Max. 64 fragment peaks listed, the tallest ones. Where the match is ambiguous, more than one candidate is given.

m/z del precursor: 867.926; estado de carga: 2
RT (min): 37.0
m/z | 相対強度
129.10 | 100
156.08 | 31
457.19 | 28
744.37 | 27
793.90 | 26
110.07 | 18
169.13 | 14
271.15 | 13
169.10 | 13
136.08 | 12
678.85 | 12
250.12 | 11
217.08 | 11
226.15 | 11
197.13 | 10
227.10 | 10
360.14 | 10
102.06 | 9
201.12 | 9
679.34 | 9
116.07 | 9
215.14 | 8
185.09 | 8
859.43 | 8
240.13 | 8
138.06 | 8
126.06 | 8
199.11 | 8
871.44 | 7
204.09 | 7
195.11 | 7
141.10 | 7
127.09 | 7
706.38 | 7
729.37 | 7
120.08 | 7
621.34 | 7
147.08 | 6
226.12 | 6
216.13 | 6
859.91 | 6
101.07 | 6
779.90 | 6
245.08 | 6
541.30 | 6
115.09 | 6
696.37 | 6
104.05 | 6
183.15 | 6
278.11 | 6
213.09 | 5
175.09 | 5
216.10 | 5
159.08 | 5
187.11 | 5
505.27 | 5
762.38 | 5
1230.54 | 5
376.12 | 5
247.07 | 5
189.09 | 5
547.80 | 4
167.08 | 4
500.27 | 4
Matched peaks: 156.08: y1; 696.37: y6; 1230.54: y10; 729.37: y12++; 278.11: b2; 505.27: b4; 679.34: y6-NH3; 250.12: a2; 102.06: immonium E; 110.07: immonium H; 120.08: immonium F; 136.08: immonium Y
Best match: NYKVEEEFPDLSKH [0.90]
PTMs: none
Formula: C78H115N19O26
Calculated mass: 1733.8261 Da
Explained intensity: 19%
Backbone bonds with an ion: 4 of 13
Protein match: creatine kinase (C7ASM1)
Precursor neutral mass: 1733.837 Da
Order not shown by the fragments: N1-Y2, K3-V4, E5-F8, P9-K13

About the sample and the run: Source organism: Siniperca chuatsi. Sample conditions: material: fermented fish (Chouguiyu); treatment: spontaneous fermentation; time: 8 days fermentation; extract: peptide extract (0.01 M HCl, ethanol deproteinised). Note that the peptides were measured with no protease digestion. Instrument and fragmentation method: Q Exactive HF, HCD.